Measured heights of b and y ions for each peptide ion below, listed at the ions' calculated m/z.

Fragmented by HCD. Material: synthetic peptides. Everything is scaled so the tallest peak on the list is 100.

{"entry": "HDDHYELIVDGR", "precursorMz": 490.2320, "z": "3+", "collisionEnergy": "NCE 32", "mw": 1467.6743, "Mz": [175.119, 232.140, 253.093, 334.625, 347.167, 368.120, 399.146, 446.236, 455.688, 505.179, 512.230, 551.288, 559.320, 666.315, 668.242, 672.404, 797.285, 801.446, 910.369, 964.510, 1023.453], "h": [12, 82, 25, 25, 48, 15, 100, 71, 38, 59, 2, 2, 35, 2, 8, 27, 22, 13, 13, 2, 2], "assignment": ["y1", "y2", "b2", "b5++", "y3", "b3", "b6++", "y4", "b7++", "b4", "b8++", "y9++", "y5", "y11++", "b5", "y6", "b6", "y7", "b7", "y8", "b8"]}

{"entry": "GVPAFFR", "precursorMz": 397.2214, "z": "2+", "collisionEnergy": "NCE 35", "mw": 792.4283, "Mz": [157.097, 175.119, 319.176, 322.187, 469.256, 540.293, 619.324, 637.346], "h": [6, 19, 21, 9, 50, 100, 1, 44], "assignment": ["b2", "y1", "y5++", "y2", "y3", "y4", "b6", "y5"]}

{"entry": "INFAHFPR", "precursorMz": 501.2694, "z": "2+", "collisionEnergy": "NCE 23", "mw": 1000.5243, "Mz": [175.119, 228.134, 272.172, 278.653, 375.203, 387.706, 419.240, 444.727, 446.240, 556.299, 583.299, 627.336, 730.367, 774.405, 888.448], "h": [4, 58, 30, 3, 27, 64, 34, 100, 8, 59, 20, 43, 24, 63, 20], "assignment": ["y1", "b2", "y2", "y4++", "b3", "y6++", "y3", "y7++", "b4", "y4", "b5", "y5", "b6", "y6", "y7"]}

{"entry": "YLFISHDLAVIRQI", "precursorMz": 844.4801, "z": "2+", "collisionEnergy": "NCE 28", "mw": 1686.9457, "Mz": [277.155, 416.262, 424.223, 529.346, 532.814, 576.330, 628.414, 632.872, 699.451, 706.406, 714.904, 778.933, 812.535, 876.425, 927.562, 1064.621, 1151.653, 1159.615, 1264.737, 1411.806], "h": [76, 38, 77, 31, 24, 31, 27, 27, 34, 75, 16, 29, 32, 20, 42, 54, 100, 14, 12, 11], "assignment": ["b2", "y3", "b3", "y4", "y9++", "y10++", "y5", "y11++", "y6", "y12++", "b12++", "b13++", "y7", "b7", "y8", "y9", "y10", "b10", "y11", "y12"]}

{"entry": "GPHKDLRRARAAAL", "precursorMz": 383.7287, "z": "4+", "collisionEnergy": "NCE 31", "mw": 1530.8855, "Mz": [132.102, 155.081, 292.140, 295.523, 333.217, 345.213, 414.258, 442.780, 459.944, 467.604, 492.295, 499.323, 535.262, 556.836, 620.883], "h": [5, 2, 5, 38, 100, 1, 5, 4, 28, 2, 1, 3, 15, 3, 2], "assignment": ["y1", "b2", "b3", "y8+++", "y9+++", "y4", "y11+++", "y8++", "y12+++", "b13+++", "y13+++", "y9++", "b5", "y10++", "y11++"]}

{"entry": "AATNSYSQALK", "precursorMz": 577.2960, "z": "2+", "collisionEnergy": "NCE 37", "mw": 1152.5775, "Mz": [143.081, 147.113, 244.129, 260.197, 331.234, 355.198, 358.172, 445.204, 459.293, 546.325, 709.388, 796.420, 910.463, 1011.511, 1082.548], "h": [79, 56, 22, 40, 53, 2, 2, 3, 21, 100, 54, 75, 36, 17, 2], "assignment": ["b2", "y1", "b3", "y2", "y3", "y6++", "b4", "b5", "y4", "y5", "y6", "y7", "y8", "y9", "y10"]}

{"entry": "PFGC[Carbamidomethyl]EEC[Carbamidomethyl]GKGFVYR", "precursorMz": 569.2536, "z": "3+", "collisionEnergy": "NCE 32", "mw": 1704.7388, "Mz": [175.119, 245.128, 338.182, 437.251, 493.747, 558.269, 584.319, 591.223, 622.790, 641.341, 702.805, 720.266, 731.316, 769.436, 804.850, 826.457, 986.488, 1115.530, 1244.573], "h": [19, 12, 5, 15, 12, 4, 6, 4, 13, 64, 24, 3, 100, 12, 79, 40, 28, 23, 16], "assignment": ["y1", "b2", "y2", "y3", "y8++", "y9++", "y4", "b5", "y10++", "y5", "y11++", "b6", "y12++", "y6", "y13++", "y7", "y8", "y9", "y10"]}

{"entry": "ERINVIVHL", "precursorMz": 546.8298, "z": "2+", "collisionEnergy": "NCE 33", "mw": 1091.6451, "Mz": [132.102, 269.161, 286.151, 306.677, 363.219, 368.229, 412.753, 481.283, 482.309, 513.278, 612.346, 694.425, 725.430, 807.509, 824.499, 961.558], "h": [1, 92, 3, 3, 6, 11, 2, 21, 5, 5, 33, 1, 46, 3, 100, 2], "assignment": ["y1", "y2", "b2", "b5++", "b6++", "y3", "b7++", "b8++", "y8++", "b4", "b5", "y6", "b6", "y7", "b7", "b8"]}

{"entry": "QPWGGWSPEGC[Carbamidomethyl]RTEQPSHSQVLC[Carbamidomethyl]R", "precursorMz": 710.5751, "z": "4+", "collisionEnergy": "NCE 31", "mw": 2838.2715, "Mz": [175.119, 226.119, 335.150, 412.198, 448.234, 450.229, 533.267, 542.272, 547.302, 605.618, 675.361, 680.983, 709.993, 712.320, 721.346, 762.393, 772.020, 791.027, 799.352, 810.034, 872.061, 899.452, 907.923, 927.405, 972.444, 986.484, 1020.971, 1064.487, 1083.536, 1211.595, 1214.548], "h": [19, 9, 4, 4, 17, 30, 6, 32, 19, 19, 30, 100, 100, 4, 2, 94, 13, 21, 4, 38, 19, 30, 15, 4, 11, 9, 64, 36, 19, 4, 4], "assignment": ["y1", "b2", "y2", "b3", "y3", "y7++", "y13+++", "y9++", "y4", "y15+++", "y5", "y17+++", "y18+++", "b6", "y12++", "y6", "y19+++", "y20+++", "b7", "y21+++", "y22+++", "y7", "y15++", "b16++", "y16++", "y8", "y17++", "y18++", "y9", "y10", "y21++"]}